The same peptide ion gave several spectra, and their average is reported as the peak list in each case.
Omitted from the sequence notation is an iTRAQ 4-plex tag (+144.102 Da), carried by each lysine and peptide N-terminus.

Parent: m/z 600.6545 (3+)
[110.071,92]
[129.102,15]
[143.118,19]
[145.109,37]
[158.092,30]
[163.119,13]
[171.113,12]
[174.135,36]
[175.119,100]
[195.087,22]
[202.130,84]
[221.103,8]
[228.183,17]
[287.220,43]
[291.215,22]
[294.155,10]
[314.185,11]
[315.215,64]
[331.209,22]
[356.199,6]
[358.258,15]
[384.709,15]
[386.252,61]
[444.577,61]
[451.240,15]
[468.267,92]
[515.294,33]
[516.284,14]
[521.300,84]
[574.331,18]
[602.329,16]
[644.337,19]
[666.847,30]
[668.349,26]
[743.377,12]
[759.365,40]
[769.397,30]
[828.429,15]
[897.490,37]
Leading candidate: GLAEEDKTAEHGVR
How sure: confident, 99%
Mods: only the fixed ones
Matched intensity: 81%
Bonds covered: 12 of 13
Source protein: Lipoxygenase 2, chloroplastic (LOX2, P38418)
Order not fixed by the main ion series: G12-V13
Labelled peaks: [(175.12, "y1"), (468.27, "y4"), (110.07, "H immonium"), (202.13, "b1"), (521.30, "y8++"), (315.22, "b2"), (386.25, "b3"), (287.22, "a2"), (759.37, "b6"), (145.11, "cleaved tag"), (174.14, "a1"), (515.29, "b4"), (666.85, "b10++"), (769.40, "y7"), (158.09, "y1-NH3"), (668.35, "y6"), (331.21, "y3"), (195.09, "internal-HG"), (644.34, "b5"), (574.33, "internal-KTAE"), (602.33, "b9++"), (358.26, "a3"), (451.24, "y4-NH3"), (516.28, "b7++"), (743.38, "y12++"), (314.19, "y3-NH3"), (294.16, "internal-HGV")]

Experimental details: Sample organism: Arabidopsis thaliana. The data were collected using HCD fragmentation.